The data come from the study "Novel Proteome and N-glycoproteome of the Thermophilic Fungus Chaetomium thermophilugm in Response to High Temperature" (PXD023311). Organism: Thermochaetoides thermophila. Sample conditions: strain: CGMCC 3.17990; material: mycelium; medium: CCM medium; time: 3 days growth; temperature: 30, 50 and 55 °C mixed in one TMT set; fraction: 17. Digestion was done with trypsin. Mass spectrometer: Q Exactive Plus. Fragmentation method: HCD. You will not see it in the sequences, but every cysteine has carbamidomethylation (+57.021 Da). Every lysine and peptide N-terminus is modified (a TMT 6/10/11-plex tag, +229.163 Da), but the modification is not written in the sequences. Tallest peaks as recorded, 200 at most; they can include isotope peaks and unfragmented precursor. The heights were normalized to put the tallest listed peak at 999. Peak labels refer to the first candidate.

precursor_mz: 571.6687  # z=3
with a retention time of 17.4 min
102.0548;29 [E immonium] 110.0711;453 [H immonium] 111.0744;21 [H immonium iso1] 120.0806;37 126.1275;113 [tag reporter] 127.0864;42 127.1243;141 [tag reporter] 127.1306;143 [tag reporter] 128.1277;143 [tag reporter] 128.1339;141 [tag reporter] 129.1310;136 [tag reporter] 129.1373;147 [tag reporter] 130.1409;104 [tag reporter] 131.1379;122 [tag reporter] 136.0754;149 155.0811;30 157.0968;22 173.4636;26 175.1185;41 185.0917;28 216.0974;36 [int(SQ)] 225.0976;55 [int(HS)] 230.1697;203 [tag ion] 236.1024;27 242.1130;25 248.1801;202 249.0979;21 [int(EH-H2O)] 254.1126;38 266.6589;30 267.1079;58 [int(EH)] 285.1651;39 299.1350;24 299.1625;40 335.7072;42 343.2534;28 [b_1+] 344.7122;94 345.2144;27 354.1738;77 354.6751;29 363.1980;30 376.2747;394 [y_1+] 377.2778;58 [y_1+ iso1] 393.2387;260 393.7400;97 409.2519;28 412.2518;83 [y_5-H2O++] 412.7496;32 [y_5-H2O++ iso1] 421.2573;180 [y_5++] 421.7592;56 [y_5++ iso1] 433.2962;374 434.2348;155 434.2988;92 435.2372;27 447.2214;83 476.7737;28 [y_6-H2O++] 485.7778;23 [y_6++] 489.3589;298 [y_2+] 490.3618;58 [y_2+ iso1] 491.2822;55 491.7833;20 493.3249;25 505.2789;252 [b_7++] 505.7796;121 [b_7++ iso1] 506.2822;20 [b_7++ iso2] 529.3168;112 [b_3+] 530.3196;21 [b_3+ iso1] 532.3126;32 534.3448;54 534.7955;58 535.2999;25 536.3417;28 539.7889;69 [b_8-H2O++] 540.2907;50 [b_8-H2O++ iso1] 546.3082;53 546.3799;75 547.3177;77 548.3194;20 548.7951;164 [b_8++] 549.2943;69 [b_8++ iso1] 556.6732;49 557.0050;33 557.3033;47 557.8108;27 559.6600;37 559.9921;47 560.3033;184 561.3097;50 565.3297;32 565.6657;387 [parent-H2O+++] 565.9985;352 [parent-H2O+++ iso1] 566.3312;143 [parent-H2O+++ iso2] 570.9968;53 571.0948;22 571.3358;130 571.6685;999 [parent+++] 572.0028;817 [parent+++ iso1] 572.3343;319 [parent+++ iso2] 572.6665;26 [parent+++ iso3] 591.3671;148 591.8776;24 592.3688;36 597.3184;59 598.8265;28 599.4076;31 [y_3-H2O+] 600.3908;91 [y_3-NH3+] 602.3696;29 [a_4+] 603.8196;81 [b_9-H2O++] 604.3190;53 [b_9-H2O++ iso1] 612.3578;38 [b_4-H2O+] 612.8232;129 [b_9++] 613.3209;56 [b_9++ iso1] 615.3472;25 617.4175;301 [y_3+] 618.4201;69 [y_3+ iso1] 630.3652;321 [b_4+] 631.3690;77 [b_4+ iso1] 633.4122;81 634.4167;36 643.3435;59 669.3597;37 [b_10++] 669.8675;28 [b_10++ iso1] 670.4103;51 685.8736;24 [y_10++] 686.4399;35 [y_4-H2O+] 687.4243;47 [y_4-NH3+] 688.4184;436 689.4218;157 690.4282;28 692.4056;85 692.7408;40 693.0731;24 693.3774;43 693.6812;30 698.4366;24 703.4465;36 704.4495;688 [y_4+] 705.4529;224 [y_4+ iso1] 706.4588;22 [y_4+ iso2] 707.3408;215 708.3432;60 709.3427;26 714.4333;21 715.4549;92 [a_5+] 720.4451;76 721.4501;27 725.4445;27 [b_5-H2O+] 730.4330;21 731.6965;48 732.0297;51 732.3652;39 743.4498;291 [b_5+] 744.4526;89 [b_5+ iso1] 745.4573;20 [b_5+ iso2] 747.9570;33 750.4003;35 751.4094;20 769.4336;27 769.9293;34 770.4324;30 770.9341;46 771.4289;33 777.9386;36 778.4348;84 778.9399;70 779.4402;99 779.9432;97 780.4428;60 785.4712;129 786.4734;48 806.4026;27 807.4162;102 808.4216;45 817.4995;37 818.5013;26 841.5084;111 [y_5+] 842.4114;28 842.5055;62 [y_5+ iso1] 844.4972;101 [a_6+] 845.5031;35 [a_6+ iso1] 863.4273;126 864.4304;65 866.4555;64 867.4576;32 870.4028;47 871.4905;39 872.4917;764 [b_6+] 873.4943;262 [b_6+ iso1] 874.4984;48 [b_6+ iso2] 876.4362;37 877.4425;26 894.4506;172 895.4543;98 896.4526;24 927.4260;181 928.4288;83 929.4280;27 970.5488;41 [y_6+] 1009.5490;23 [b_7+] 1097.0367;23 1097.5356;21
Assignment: LGETIEHSQIK 99%
Modified residues: only the fixed ones | Formula: C70[13C]8H131N17[15N]2O23 | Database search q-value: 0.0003 | Protein match: Cullin-1 (CTHT_0039150, G0S3W8) | Position in protein: 187-197 | Precursor neutral mass: 1711.984 Da | Order taken from the database: G2-E3